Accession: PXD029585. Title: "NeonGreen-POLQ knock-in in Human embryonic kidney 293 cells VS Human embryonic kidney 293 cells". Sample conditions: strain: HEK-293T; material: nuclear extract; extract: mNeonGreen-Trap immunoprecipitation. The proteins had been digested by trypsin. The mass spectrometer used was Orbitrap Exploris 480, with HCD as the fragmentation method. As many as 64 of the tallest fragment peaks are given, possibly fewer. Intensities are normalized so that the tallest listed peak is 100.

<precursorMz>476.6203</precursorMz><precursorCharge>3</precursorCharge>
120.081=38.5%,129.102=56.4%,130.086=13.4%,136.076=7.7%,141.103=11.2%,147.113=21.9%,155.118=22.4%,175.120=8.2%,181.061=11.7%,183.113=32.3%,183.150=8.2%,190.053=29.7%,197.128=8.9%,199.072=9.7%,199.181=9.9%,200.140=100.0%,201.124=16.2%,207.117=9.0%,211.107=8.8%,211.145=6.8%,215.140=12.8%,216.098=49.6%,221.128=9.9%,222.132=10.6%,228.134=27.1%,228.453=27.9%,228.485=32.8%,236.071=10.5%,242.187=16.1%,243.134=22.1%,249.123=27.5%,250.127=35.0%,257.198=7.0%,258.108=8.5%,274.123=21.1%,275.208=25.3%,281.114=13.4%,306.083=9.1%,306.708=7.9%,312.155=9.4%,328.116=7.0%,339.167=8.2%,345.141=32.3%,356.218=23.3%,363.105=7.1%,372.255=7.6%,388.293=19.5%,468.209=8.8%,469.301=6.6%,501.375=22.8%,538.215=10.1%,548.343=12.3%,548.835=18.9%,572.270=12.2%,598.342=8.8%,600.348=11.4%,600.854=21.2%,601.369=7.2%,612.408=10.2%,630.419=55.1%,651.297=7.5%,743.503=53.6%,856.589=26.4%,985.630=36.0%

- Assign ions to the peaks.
  y1 +K = 147.113, y2 +K = 275.208, y3 +L = 388.293, y4 +L = 501.375, y5 +E = 630.419, y6 +I = 743.503, y6 2+ = 372.255, y7 +I = 856.589, y8 +E = 985.630, b2 +NL = 228.134, b5 +SQE = 572.270, y1-H2O = 129.102, y1-NH3 = 130.086, y2-H2O = 257.198, y5-H2O = 612.408, y5-H2O 2+ = 306.708, y9-H2O 2+ = 548.343, y9-NH3 2+ = 548.835, b2-NH3 = 211.107, a2 = 200.140, LS-H2O internal = 183.113, LS internal = 201.124, EI-CO internal = 215.140, SQ internal = 216.098, LK internal = 242.187, EI internal = 243.134, QE internal = 258.108, SQE internal = 345.141, EII internal = 356.218, IIEL internal = 469.301

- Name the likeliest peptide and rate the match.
  NLSQEIIELLKK
Assignment confidence: 99%

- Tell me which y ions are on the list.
  y1, y2, y3, y4, y5, y6, y7 and y8.